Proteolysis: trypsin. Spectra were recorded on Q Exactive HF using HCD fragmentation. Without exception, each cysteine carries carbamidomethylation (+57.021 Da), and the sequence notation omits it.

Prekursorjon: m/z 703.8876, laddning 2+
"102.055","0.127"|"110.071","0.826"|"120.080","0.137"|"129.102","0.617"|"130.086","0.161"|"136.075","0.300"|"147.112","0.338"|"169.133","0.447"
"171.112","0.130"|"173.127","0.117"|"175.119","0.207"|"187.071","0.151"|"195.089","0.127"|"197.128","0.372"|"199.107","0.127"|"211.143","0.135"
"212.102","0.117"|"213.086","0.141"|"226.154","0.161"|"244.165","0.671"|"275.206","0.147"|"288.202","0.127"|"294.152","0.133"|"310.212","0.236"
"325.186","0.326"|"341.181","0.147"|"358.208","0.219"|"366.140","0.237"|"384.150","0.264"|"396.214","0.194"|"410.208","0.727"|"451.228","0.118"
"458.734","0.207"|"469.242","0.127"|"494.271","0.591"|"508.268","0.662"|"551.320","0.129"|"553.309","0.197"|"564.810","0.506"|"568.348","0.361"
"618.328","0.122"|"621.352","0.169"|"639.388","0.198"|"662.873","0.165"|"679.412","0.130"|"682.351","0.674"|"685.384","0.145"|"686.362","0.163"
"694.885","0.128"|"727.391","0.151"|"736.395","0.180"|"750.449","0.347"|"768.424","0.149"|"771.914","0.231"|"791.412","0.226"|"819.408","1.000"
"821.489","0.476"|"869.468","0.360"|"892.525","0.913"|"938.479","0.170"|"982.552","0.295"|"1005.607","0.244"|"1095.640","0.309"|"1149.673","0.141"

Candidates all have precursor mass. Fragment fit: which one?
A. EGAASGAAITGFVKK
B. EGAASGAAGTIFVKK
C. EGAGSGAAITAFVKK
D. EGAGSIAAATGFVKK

Option D, EGAGSIAAATGFVKK. The matched b and y ions number 5 for A, 4 for B, 5 for C and 8 for D.

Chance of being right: 99%
Peak annotations:
- 102.055: a1
- 120.080: F immonium
- 129.102: y1-H2O
- 130.086: y1-NH3
- 147.112: y1
- 187.071: b2
- 275.206: y2
- 384.150: b5-H2O
- 679.412: y6
- 694.885: p-H2O++
- 750.449: y7
- 821.489: y8
- 892.525: y9
- 1005.607: y10